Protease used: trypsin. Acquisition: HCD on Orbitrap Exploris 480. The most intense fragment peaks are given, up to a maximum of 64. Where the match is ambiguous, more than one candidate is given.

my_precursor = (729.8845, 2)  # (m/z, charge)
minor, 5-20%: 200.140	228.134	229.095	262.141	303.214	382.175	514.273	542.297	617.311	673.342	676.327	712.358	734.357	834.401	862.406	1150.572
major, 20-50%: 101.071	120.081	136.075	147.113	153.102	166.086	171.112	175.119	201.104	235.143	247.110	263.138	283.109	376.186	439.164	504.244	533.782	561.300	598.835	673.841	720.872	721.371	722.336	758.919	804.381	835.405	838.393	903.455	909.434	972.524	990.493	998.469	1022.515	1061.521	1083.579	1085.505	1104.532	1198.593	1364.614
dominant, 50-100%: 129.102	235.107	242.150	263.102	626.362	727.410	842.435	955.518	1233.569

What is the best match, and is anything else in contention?
1) DFLQLDTPPEKR (prob. 0.99)

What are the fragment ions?
b(2) 263.102
y(7) 842.435
y(8) 955.518
y(5) 626.362
y(6) 727.410
a(2) 235.107
y(1) 175.119
b(3) 376.186
y(9) 1083.579
precursor-NH3 2+ 721.371
immonium Q 101.071
immonium F 120.081
b(4) 504.244
y(9)-NH3 2+ 533.782
y(10) 2+ 598.835
precursor-H2O 2+ 720.872
y(2) 303.214
y(9) 2+ 542.297

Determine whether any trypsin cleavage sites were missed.
The sequence shows 1: after K11.